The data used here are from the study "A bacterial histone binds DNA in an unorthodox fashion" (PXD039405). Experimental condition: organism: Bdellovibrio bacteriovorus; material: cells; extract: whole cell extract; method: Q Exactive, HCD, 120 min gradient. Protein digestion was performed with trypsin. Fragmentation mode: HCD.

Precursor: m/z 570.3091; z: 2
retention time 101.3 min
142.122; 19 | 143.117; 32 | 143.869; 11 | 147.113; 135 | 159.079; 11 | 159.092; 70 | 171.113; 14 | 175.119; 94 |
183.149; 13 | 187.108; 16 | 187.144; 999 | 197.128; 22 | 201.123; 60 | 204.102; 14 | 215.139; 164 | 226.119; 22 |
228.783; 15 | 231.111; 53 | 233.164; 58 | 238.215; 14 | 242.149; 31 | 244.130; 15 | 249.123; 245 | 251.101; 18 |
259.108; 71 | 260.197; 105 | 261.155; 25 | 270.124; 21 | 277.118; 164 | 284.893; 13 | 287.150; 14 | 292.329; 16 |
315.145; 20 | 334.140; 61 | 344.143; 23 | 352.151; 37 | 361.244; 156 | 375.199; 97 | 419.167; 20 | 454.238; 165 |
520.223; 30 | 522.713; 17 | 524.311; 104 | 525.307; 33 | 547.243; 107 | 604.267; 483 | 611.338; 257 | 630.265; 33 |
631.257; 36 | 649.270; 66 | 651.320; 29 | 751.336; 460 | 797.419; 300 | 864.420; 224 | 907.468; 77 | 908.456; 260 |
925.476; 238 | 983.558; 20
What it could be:
#1 TLQWSYTLK - very high
Formula: C54H82N12O15 | Error: +1.2 ppm | Backbone bonds with an ion: 7 of 8 | Species: Bdellovibrio bacteriovorus | Measured neutral mass: 1138.604 Da | Residues whose order the peaks leave open: T1-L2
Fragment annotation:
142.122; 19 (?) | 143.117; 32 (?) | 143.869; 11 (?) | 147.113; 135 (y1) | 159.079; 11 (?) | 159.092; 70 (imm W) | 171.113; 14 (?) | 175.119; 94 (?) |
183.149; 13 (?) | 187.108; 16 (?) | 187.144; 999 (a2) | 197.128; 22 (b2-H2O) | 201.123; 60 (?) | 204.102; 14 (?) | 215.139; 164 (b2) | 226.119; 22 (?) |
228.783; 15 (?) | 231.111; 53 (?) | 233.164; 58 (?) | 238.215; 14 (?) | 242.149; 31 (int LQ) | 244.130; 15 (?) | 249.123; 245 (?) | 251.101; 18 (int SY) |
259.108; 71 (?) | 260.197; 105 (y2) | 261.155; 25 (?) | 270.124; 21 (?) | 277.118; 164 (?) | 284.893; 13 (?) | 287.150; 14 (int QW-CO) | 292.329; 16 (?) |
315.145; 20 (int QW) | 334.140; 61 (int SYT-H2O) | 344.143; 23 (?) | 352.151; 37 (int SYT) | 361.244; 156 (y3) | 375.199; 97 (?) | 419.167; 20 (?) | 454.238; 165 (y7-H2O(2+)) |
520.223; 30 (?) | 522.713; 17 (?) | 524.311; 104 (y4) | 525.307; 33 (?) | 547.243; 107 (?) | 604.267; 483 (?) | 611.338; 257 (y5) | 630.265; 33 (?) |
631.257; 36 (?) | 649.270; 66 (?) | 651.320; 29 (?) | 751.336; 460 (?) | 797.419; 300 (y6) | 864.420; 224 (?) | 907.468; 77 (y7-H2O) | 908.456; 260 (y7-NH3) |
925.476; 238 (y7) | 983.558; 20 (?)